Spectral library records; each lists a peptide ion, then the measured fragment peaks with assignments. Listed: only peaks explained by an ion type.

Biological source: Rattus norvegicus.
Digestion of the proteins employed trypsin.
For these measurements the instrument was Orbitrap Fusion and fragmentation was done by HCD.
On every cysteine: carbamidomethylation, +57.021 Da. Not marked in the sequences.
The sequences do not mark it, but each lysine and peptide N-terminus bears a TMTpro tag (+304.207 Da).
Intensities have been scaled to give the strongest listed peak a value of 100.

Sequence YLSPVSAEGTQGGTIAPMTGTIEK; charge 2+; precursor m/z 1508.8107
284.160 6 internal-SPV
305.214 36 whole tag
440.283 36 a(1)
451.320 66 y(1)
468.277 100 b(1)
484.239 6 internal-PVSAE
553.367 8 a(2)
562.352 7 y(2)-H2O
580.362 48 y(2)
581.362 90 b(2)
640.398 15 a(3)
650.383 11 b(3)-H2O
668.393 97 b(3)
693.446 24 y(3)
765.445 5 b(4)
794.494 11 y(4)
836.519 16 a(5)
851.515 23 y(5)
864.514 34 b(5)
934.546 6 y(6)-H2O
951.546 21 b(6)
952.558 23 y(6)
1004.571 7 b(7)-H2O
1022.582 11 b(7)
1151.626 16 b(8)
1162.645 7 y(8)-H2O
1180.655 68 y(8)
1208.644 6 b(9)
1251.692 22 y(9)
1437.753 5 b(11)
Assignment confidence: very high, 99%

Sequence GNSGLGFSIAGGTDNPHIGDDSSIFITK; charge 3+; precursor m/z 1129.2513
120.081 21 F immonium
207.124 28 internal-PH-CO
235.119 30 internal-PH
305.214 49 whole tag
362.236 12 b(1)
451.319 100 y(1)
476.278 17 b(2)
552.367 55 y(2)
563.309 13 b(3)
620.332 20 b(4)
665.451 26 y(3)
733.416 28 b(5)
790.437 25 b(6)
812.519 32 y(4)
818.945 11 y(12)²⁺
909.510 11 a(7)
937.507 16 b(7)
943.968 14 b(17)²⁺
1024.538 22 b(8)
1099.668 10 y(7)
1137.619 13 b(9)
1208.657 14 b(10)
1386.741 16 y(10)
Assignment confidence: very high, 99%